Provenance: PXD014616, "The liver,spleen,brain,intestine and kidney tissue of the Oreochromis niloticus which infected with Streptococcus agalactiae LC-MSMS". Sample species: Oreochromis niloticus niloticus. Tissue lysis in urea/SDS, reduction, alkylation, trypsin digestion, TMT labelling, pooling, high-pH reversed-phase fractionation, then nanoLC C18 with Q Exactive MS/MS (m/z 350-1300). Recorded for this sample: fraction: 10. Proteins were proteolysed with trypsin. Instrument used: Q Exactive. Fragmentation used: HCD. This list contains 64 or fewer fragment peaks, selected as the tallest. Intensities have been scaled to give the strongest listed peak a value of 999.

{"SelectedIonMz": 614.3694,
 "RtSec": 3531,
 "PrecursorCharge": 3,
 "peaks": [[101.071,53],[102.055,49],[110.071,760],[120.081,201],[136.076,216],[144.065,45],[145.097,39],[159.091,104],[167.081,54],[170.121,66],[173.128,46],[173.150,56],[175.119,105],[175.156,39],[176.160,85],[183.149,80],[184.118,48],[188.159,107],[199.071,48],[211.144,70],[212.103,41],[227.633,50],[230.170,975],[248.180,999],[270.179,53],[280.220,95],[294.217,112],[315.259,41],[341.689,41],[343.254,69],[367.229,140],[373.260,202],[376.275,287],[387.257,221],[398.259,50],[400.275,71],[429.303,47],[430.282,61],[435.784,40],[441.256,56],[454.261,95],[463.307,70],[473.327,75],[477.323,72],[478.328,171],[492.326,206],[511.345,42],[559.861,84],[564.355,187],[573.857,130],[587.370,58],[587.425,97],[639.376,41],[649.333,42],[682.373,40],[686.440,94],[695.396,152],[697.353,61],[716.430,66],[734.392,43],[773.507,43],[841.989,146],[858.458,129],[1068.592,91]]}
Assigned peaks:
- whole tag, 230.170
- y1+, 376.275
- b2++, 387.257
- imm. Y, 136.076
- b4++, 492.326
- y3+, 564.355
- y4+, 695.396
- b5++, 573.857
- y5+, 858.458
- b1++, 294.217
- imm. W, 159.091
- b1+, 587.425
- y7+, 1068.592
- y2+, 477.323
- b2+, 773.507
- b6++, 639.376
- b3++, 435.784
Rank 1: (+229.16)-K(+229.16)WPLYMSTK(+229.16) [confident, 99%]
Elemental formula: C79[13C]12H144N15[15N]3O19S
Share of listed intensity explained: 38%
Cleavages seen: 8 of 8
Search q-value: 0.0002